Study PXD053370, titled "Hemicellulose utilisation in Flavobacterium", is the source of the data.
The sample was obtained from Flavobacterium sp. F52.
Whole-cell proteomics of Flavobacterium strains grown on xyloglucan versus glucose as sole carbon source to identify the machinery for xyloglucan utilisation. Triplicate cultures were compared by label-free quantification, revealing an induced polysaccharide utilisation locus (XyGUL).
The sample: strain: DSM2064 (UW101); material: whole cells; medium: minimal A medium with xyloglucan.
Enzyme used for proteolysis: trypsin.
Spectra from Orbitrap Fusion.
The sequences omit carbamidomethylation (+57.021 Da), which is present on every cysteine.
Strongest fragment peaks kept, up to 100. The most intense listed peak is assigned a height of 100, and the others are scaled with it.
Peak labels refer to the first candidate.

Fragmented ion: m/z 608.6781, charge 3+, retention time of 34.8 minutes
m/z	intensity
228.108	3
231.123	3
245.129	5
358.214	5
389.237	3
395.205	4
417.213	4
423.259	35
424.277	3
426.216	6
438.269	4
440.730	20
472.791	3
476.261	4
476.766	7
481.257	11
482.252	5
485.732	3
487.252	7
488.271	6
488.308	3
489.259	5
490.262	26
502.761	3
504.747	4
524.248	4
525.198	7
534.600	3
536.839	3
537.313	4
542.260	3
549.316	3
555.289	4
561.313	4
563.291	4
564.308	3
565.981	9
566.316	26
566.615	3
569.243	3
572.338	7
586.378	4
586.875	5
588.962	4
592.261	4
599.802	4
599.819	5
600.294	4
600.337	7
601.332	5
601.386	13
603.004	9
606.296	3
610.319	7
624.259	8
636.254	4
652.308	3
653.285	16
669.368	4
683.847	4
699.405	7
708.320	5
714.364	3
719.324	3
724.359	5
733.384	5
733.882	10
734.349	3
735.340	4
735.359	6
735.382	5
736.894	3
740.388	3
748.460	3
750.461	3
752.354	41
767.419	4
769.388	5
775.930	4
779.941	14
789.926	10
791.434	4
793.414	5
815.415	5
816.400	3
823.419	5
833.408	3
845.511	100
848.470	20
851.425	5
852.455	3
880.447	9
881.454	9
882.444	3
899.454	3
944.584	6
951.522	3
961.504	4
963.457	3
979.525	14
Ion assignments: y4 488.308; y5 +L 601.386; y6 +F 748.460; y7 +P 845.511; y7++ 423.259; y8 +V 944.584; y8++ 472.791; y9++ +K 536.839; y10++ +V 586.378; y13++ +EEE 779.941; y14++ +H 848.470; y14+++ 565.981; b3 +KHE 395.205; b4 +E 524.248; b5 +E 653.285; b6 +V 752.354; b7 +K 880.447; b7++ 440.730; b8 +V 979.525; b8++ 490.262; b12++ 733.384; b13++ +L 789.926; b5-NH3 636.254; b6-H2O 734.349; b6-NH3 735.340; b8-H2O 961.504; b8-H2O++ 481.257; a6 724.359; a7 852.455; a8 951.522; p-NH3+++ 603.004; internal-PF 245.129; internal-PFL 358.214; internal-PFLE 487.252; internal-PFLEL 600.337; internal-PFLELV 699.405; y10++ isotope 586.875; b7 isotope 881.454
Ranking:
#1 KHEEEVKVPFLELVK, probability 99%
Mods: none; Molecular formula: C85H138N20O24; Theoretical neutral mass: 1823.0193 Da; Mass error: -3.7 ppm; Matched intensity: 62%; Cleavages seen: 13 of 14; Source protein: Inner membrane metabolite transport protein YhjE (yhjE, A0AAC9D136); Protein positions: 221-235; Neutral mass: 1823.012 Da; Stretches of unproven order: V14-K15